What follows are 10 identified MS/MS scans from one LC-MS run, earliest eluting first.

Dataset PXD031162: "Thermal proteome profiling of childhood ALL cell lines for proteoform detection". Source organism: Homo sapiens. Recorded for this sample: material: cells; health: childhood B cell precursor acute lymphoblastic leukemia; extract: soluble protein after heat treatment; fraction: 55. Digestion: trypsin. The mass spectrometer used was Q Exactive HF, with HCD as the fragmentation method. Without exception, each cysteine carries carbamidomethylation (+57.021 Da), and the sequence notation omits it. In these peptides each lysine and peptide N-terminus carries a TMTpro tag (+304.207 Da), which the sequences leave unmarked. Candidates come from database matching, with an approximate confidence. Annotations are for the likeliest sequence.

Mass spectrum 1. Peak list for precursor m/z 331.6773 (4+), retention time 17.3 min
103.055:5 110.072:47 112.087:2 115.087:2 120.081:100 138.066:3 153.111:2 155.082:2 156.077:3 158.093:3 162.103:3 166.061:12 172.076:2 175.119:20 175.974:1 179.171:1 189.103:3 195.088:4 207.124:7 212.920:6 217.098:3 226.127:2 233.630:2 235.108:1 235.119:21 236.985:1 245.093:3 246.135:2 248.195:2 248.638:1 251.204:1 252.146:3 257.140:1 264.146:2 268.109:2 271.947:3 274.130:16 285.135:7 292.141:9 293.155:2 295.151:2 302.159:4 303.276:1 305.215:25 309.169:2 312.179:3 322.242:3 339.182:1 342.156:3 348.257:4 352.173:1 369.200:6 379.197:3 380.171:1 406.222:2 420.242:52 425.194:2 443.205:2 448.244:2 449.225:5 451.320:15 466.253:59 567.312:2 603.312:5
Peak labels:
y(1) +R	175.12
y(2) +H	312.18
y(3) +G	369.20
y(4) +P	466.25
y(4)(2+)	233.63
y(5) +H	603.31
y(5)(2+)	302.16
y(7)(2+) +GP	379.20
b(1) +D	420.24
b(2) +F	567.31
y(1)-NH3	158.09
y(2)-NH3	295.15
y(3)-NH3	352.17
y(4)-H2O	448.24
y(4)-NH3	449.23
internal-GP	155.08
internal-GH	195.09
internal-PH-CO	207.12
internal-PH	235.12
internal-GPH	292.14
H immonium	110.07
R-NH3 immonium	112.09
F immonium	120.08
tag ion	305.22
Shortlist: {"DFGPHPGHR": 0.99}
Calculated monoisotopic mass: 1322.6805 Da | Backbone bonds with an ion: 7 of 8 | Species: Homo sapiens

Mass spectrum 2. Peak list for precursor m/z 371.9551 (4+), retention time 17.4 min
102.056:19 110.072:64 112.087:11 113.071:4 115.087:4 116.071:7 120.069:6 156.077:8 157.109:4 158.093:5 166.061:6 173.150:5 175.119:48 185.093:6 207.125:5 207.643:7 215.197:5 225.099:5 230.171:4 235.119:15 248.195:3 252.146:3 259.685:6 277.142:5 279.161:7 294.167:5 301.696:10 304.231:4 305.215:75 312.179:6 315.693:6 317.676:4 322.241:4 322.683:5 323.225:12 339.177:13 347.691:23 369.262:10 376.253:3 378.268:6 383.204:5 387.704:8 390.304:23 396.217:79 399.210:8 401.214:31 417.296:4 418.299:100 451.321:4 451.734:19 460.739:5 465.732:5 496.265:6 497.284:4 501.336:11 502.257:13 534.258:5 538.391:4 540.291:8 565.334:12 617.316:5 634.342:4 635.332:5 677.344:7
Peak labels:
y(1) +R	175.12
y(3) +PE	401.21
y(4)(2+) +R	279.16
y(5)(2+) +H	347.69
y(6)(2+) +P	396.22
y(7)(2+) +E	460.74
y(8)(2+) +M(ox)	534.26
b(1) +L	418.30
b(2) +M(ox)	565.33
y(1)-H2O	157.11
y(1)-NH3	158.09
y(3)-H2O	383.20
y(4)-NH3	540.29
y(5)-NH3	677.34
y(5)-NH3(2+)	339.18
y(6)-NH3(2+)	387.70
y(7)-H2O(2+)	451.73
y(8)-CH4SO(2+)	502.26
b(2)-CH4SO	501.34
a(1)	390.30
internal-PH-CO	207.13
internal-PH	235.12
internal-HR	294.17
internal-PHRPE	617.32
E immonium	102.06
H immonium	110.07
R-NH3 immonium	112.09
tag ion	305.22
Shortlist: {"LM(ox)EPHRPER": 0.99}
Calculated monoisotopic mass: 1483.7890 Da | Backbone bonds with an ion: 7 of 8 | Species: Homo sapiens

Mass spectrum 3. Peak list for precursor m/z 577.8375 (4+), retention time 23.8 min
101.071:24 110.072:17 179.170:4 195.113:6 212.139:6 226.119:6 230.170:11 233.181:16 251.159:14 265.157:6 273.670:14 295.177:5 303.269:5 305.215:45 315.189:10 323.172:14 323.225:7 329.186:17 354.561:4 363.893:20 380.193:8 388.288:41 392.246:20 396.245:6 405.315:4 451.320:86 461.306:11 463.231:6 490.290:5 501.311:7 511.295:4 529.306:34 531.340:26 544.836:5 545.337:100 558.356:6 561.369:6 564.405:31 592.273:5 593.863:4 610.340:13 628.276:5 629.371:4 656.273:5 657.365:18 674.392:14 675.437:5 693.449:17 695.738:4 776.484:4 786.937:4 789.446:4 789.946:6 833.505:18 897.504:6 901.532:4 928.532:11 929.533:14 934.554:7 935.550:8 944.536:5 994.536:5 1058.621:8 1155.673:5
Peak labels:
y(1) +K	451.32
y(2) +I	564.41
y(3) +E	693.45
y(5) +GM(ox)	897.50
y(8)(2+) +PPQ	610.34
b(1) +S	392.25
b(2) +H	529.31
b(2)(2+)	265.16
b(3) +Q	657.37
b(3)(2+)	329.19
b(4)(2+) +K	545.34
b(4)(3+)	363.89
b(5)(2+) +P	593.86
b(5)(3+)	396.25
b(8)(3+) +PQG	490.29
y(3)-H2O	675.44
y(4)-CH4SO	776.48
y(5)-CH4SO	833.51
y(7)-CH4SO	1058.62
y(8)-CH4SO	1155.67
b(2)-H2O	511.30
a(2)	501.31
a(3)	629.37
internal-PP	195.11
internal-PQ	226.12
internal-PPQ	323.17
internal-PPQG	380.19
internal-QK	561.37
internal-PPQGM(ox)E	656.27
Q immonium	101.07
H immonium	110.07
tag ion	305.22
Shortlist: {"SHQKPPQGM(ox)EIK": 0.99}
Calculated monoisotopic mass: 2307.3191 Da | Backbone bonds with an ion: 10 of 11 | Species: Homo sapiens

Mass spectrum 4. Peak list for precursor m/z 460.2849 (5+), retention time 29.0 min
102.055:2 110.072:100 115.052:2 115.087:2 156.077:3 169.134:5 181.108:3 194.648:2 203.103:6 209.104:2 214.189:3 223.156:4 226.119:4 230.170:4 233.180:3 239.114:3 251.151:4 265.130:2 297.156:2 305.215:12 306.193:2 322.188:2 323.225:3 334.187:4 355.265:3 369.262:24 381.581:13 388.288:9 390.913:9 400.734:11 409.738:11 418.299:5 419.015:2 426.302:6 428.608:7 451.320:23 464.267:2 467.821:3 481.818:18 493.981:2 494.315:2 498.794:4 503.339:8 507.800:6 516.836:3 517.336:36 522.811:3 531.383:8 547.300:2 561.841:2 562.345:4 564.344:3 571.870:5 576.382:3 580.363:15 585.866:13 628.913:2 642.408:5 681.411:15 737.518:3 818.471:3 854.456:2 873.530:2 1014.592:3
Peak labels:
y(1) +K	451.32
y(2) +E	580.36
y(3) +T	681.41
y(4) +H	818.47
y(4)(2+)	409.74
y(6) +PV	1014.59
y(6)(2+)	507.80
y(7)(2+) +L	564.34
b(1) +K	737.52
b(1)(2+)	369.26
b(3)(2+) +PQ	481.82
b(4)(2+) +A	517.34
b(5)(2+) +H	585.87
b(5)(3+)	390.91
b(6)(2+) +L	642.41
b(6)(3+)	428.61
b(8)(3+) +PV	493.98
y(4)-H2O(2+)	400.73
y(6)-H2O(2+)	498.79
internal-AH-CO	181.11
internal-AH	209.10
internal-HL-CO	223.16
internal-PQ	226.12
internal-HT	239.11
internal-HL	251.15
internal-PQA	297.16
internal-AHL	322.19
internal-PVH	334.19
internal-PQAHL	547.30
E immonium	102.06
H immonium	110.07
tag ion	305.22
b(8)(3+) isotope	494.32
Shortlist: {"KPQAHLPVHTEK": 0.99}
Calculated monoisotopic mass: 2296.3837 Da | Backbone bonds with an ion: 9 of 11 | Species: Homo sapiens

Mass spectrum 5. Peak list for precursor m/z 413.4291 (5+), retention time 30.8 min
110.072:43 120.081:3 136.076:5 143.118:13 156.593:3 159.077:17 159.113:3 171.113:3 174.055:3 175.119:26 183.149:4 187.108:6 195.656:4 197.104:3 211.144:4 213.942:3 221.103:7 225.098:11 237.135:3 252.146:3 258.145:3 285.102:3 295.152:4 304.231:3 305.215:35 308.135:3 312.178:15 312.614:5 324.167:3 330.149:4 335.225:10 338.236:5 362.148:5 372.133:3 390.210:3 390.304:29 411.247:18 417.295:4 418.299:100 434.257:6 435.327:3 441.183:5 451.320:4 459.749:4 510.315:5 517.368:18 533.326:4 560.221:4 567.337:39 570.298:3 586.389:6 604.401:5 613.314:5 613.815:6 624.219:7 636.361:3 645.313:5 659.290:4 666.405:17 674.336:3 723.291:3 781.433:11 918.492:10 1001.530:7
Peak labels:
y(1) +R	175.12
y(2) +H	312.18
y(2)(2+)	156.59
y(3) +V	411.25
y(4) +V	510.32
y(5) +G	567.34
y(6) +V	666.41
y(7) +D	781.43
y(8) +H	918.49
y(8)(2+)	459.75
y(11)(2+) +SHM(ox)	645.31
b(1) +L	418.30
b(2) +V	517.37
b(3) +S	604.40
y(2)-NH3	295.15
y(9)-CH4SO	1001.53
y(11)-CH4SO(2+)	613.31
b(3)-H2O	586.39
a(1)	390.30
internal-AV-CO	143.12
internal-SA	159.08
internal-VS-CO	159.11
internal-AV	171.11
internal-VS	187.11
internal-SH-CO	197.10
internal-SH	225.10
internal-VH	237.14
internal-VSA	258.15
internal-HM(ox)	285.10
internal-VSH	324.17
internal-SHM(ox)	372.13
H immonium	110.07
tag ion	305.22
y(11)-CH4SO(2+) isotope	613.82
Shortlist: {"LVSAVSHM(ox)HDVGVVHR": 0.99}
Calculated monoisotopic mass: 2062.1067 Da | Backbone bonds with an ion: 12 of 15 | Species: Homo sapiens

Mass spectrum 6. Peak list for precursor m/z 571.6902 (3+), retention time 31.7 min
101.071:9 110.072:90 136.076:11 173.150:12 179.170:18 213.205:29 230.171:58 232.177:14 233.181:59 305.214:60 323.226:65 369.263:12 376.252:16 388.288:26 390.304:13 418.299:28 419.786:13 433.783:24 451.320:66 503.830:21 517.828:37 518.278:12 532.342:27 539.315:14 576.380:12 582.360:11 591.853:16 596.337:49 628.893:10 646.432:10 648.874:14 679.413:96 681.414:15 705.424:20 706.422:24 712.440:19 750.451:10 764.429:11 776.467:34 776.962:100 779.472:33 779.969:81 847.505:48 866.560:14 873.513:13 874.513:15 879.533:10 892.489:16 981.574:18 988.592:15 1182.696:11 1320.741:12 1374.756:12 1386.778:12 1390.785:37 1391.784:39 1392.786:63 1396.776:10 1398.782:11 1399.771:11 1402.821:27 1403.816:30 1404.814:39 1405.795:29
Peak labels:
y(1) +K	451.32
y(2) +M	582.36
y(3) +P	679.41
y(4) +A	750.45
y(5) +P	847.51
b(1)(2+) +K	369.26
b(2) +E	866.56
b(2)(2+)	433.78
b(4)(2+) +PA	517.83
tag ion	305.21
Shortlist: {"KEPAPMK": 0.99}
Calculated monoisotopic mass: 1712.0476 Da | Backbone bonds with an ion: 6 of 6 | Species: Homo sapiens

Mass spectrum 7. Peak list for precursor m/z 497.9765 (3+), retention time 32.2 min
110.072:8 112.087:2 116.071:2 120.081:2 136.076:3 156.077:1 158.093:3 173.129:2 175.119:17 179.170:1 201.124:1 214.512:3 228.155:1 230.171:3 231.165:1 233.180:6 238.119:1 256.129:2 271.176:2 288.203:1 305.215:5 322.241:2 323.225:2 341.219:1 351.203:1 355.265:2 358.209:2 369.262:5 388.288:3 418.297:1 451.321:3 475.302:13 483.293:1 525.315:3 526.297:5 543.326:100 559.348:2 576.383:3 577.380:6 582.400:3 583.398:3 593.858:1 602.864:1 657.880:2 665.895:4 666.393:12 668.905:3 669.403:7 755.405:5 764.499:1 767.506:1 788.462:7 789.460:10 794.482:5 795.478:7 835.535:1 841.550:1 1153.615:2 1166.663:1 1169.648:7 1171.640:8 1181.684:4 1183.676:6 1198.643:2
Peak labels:
y(1) +R	175.12
y(2) +L	288.20
y(5) +PAS	543.33
y(7) +PD	755.41
b(1)(2+) +K	369.26
b(3)(2+) +PD	475.30
b(5)(2+) +PA	559.35
b(6)(2+) +S	602.86
y(1)-NH3	158.09
y(2)-NH3	271.18
y(3)-NH3	358.21
y(5)-H2O	525.32
y(5)-NH3	526.30
b(6)-H2O(2+)	593.86
internal-SL-CO	173.13
internal-SL	201.12
internal-PAS-H2O	238.12
internal-PAS	256.13
R-NH3 immonium	112.09
tag ion	305.22
Shortlist: {"KPDPASLR": 0.95}
Calculated monoisotopic mass: 1490.9066 Da | Backbone bonds with an ion: 5 of 7 | Species: Homo sapiens

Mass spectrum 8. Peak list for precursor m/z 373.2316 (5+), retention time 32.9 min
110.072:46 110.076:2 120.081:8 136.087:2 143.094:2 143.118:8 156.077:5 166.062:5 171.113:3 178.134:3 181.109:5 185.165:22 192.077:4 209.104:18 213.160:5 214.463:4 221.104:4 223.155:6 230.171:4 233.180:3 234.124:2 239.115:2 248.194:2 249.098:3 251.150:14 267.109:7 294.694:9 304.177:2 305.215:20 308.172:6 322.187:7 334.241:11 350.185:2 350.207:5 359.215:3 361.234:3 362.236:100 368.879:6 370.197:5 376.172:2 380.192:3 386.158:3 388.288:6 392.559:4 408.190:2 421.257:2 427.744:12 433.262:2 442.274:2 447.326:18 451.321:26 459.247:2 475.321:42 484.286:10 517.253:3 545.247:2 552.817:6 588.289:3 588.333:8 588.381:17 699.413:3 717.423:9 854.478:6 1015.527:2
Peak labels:
y(1) +K	451.32
y(2) +H	588.38
y(2)(2+)	294.69
y(3) +E	717.42
y(3)(2+)	359.22
y(4) +H	854.48
y(4)(2+)	427.74
y(5)(2+) +L	484.29
y(6)(2+) +H	552.82
y(6)(3+)	368.88
y(7)(2+) +A	588.33
y(7)(3+)	392.56
b(1) +G	362.24
b(2) +L	475.32
y(3)-H2O	699.41
y(3)-H2O(2+)	350.21
a(1)	334.24
a(2)	447.33
internal-VA-CO	143.12
internal-VA	171.11
internal-AH-CO	181.11
internal-LV-CO	185.17
internal-AH	209.10
internal-LV	213.16
internal-HL-CO	223.16
internal-HE-CO	239.12
internal-HE-H2O	249.10
internal-HL	251.15
internal-HE	267.11
internal-VAH	308.17
internal-AHL	322.19
internal-LHE	380.19
internal-LVAH	421.26
internal-AHLH	459.25
internal-HLHE	517.25
H immonium	110.07
tag ion	305.22
Shortlist: {"GLLVAHLHEHK": 0.99}
Calculated monoisotopic mass: 1861.1183 Da | Backbone bonds with an ion: 9 of 10 | Species: Homo sapiens

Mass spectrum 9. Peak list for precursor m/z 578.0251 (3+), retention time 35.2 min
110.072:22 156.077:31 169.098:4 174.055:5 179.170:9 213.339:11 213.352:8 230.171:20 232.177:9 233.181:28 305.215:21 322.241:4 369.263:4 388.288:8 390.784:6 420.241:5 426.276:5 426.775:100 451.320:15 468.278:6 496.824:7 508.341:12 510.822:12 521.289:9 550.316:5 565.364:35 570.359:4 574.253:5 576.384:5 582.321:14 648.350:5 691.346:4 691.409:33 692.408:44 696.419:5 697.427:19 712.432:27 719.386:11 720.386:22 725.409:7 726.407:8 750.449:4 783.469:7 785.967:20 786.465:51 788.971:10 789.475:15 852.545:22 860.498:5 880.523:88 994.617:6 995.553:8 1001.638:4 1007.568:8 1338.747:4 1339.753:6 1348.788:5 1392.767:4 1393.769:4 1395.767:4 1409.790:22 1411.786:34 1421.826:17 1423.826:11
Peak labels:
y(1) +K	451.32
y(2) +G	508.34
y(3) +G	565.36
y(4) +F	712.43
y(5) +A	783.47
y(6) +P	880.52
y(7) +D	995.55
b(1)(2+) +K	369.26
b(2) +D	852.55
b(2)(2+)	426.78
b(4)(2+) +PA	510.82
tag ion	305.22
Shortlist: {"KDPAFGGK": 0.99}
Calculated monoisotopic mass: 1731.0501 Da | Backbone bonds with an ion: 7 of 7 | Species: Homo sapiens

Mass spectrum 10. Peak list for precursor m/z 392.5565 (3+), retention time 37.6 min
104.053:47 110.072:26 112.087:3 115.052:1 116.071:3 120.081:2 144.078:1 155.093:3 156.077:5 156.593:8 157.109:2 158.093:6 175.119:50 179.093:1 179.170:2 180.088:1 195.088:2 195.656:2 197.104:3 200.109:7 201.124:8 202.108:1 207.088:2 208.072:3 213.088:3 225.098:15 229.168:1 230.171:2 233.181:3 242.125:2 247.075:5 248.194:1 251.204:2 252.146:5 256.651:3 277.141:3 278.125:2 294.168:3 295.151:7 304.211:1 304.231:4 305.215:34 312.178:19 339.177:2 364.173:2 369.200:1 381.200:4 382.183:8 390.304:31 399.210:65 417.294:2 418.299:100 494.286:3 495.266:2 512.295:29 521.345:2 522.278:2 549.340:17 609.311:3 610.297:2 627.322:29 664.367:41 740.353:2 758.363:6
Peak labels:
y(1) +R	175.12
y(2) +H	312.18
y(2)(2+)	156.59
y(3) +S	399.21
y(3)(2+)	200.11
y(4) +L	512.30
y(4)(2+)	256.65
y(5) +D	627.32
y(6) +M	758.36
b(1) +L	418.30
b(2) +M	549.34
b(3) +D	664.37
y(1)-H2O	157.11
y(1)-NH3	158.09
y(2)-H2O	294.17
y(2)-NH3	295.15
y(3)-H2O	381.20
y(3)-NH3	382.18
y(4)-H2O	494.29
y(4)-NH3	495.27
y(5)-H2O	609.31
y(5)-NH3	610.30
y(6)-H2O	740.35
a(1)	390.30
a(2)	521.35
internal-SH-CO	197.10
internal-LS	201.12
internal-SH-H2O	207.09
internal-SH	225.10
internal-MD	247.08
M immonium	104.05
H immonium	110.07
R-NH3 immonium	112.09
tag ion	305.22
Shortlist: {"LMDLSHR": 0.99}
Calculated monoisotopic mass: 1174.6453 Da | Backbone bonds with an ion: 6 of 6 | Species: Homo sapiens